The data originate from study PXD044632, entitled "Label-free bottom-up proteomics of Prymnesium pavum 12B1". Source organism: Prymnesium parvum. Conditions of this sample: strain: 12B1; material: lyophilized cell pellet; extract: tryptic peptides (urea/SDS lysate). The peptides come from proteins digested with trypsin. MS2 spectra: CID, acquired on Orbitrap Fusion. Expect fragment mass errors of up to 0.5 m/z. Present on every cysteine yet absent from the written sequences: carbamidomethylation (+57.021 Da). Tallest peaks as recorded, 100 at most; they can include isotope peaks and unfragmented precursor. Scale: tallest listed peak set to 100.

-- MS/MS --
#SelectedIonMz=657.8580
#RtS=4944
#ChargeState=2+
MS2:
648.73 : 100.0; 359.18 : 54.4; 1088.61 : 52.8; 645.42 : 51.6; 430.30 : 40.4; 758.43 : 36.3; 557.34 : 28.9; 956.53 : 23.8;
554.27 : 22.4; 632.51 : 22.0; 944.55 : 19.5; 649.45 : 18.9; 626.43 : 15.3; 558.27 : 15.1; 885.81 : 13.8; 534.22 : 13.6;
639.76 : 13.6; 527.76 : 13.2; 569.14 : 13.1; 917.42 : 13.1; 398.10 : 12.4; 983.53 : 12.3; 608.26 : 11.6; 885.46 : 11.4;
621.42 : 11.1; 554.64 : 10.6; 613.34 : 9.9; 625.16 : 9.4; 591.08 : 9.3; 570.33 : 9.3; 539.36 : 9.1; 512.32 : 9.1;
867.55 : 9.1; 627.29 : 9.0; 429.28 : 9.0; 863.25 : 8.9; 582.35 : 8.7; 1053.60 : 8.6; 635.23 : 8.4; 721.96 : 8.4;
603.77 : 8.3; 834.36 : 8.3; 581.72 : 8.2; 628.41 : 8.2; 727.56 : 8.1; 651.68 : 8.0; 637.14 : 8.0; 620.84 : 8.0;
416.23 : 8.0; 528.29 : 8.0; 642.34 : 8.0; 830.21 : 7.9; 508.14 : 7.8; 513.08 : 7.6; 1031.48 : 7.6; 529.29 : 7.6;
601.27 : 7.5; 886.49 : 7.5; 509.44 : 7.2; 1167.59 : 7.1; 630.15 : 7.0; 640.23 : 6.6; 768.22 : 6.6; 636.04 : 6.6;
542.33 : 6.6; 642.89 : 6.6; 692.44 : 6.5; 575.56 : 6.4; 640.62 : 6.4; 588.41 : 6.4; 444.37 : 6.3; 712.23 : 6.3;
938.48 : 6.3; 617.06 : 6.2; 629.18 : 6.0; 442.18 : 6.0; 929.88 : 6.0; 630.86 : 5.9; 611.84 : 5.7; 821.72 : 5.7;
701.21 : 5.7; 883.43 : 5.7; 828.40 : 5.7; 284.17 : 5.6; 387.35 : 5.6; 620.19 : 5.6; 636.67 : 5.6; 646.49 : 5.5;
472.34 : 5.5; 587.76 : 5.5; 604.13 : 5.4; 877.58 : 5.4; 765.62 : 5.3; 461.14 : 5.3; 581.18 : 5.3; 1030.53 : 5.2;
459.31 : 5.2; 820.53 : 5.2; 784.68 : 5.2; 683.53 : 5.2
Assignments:
284.17 → b3
359.18 → y3
430.30 → y4
539.36 → b5-H2O
557.34 → b5
645.42 → y6
646.49 → y6 13C
648.73 → prec-H2O^2+
758.43 → y7
867.55 → b8-H2O
885.46 → b8
938.48 → b9-H2O
944.55 → y8
956.53 → b9
1031.48 → y9
1053.60 → b10
1088.61 → y10
Peptide: IIGSWLSQAPSR, 99%
Formula: C59H95N17O17
Monoisotopic mass: 1313.7092 Da
Error: -5.9 ppm
Matched intensity: 40%
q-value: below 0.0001
Source protein: NADP-dependent oxidoreductase domain-containing protein (AB1Y20_004004, A0AB34J866)
Species: Prymnesium parvum
Order taken from the database: S7-Q8, S11-R12